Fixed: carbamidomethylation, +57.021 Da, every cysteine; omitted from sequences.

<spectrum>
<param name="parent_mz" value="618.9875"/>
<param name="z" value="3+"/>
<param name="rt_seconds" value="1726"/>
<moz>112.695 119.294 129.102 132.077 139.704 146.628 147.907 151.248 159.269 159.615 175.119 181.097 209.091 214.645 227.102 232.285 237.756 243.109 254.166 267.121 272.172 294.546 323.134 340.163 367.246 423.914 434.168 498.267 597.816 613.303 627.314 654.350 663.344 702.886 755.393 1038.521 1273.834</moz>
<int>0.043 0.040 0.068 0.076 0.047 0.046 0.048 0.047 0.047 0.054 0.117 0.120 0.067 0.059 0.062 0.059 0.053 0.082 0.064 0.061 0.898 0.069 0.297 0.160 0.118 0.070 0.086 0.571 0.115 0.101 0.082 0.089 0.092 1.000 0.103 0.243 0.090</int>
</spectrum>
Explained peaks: y12^2 (702.886), y2 (272.172), y4 (498.267), b3 (323.134), y9 (1038.521), int. PNQ (340.163), a2 (181.097), int. PLR (367.246), y1 (175.119), y10^2 (597.816), y6 (755.393), precursor-17^3 (613.303), y11^2 (654.350), b4-17 (434.168), y5 (627.314), int. NQ (243.109), b2 (209.091), int. EP (227.102)
ID: (pyro)-QPNQPLRPADKEPEPR
Match probability: 0.99
Other contenders: none found
Precursor mass error: +1.2 ppm | Matched intensity: 79% | Cleavages seen: 11 of 15 | Protein's organism: Homo sapiens

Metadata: The biological source of the sample is Homo sapiens. The peptides come from proteins digested with trypsin. MS/MS fragmentation: HCD.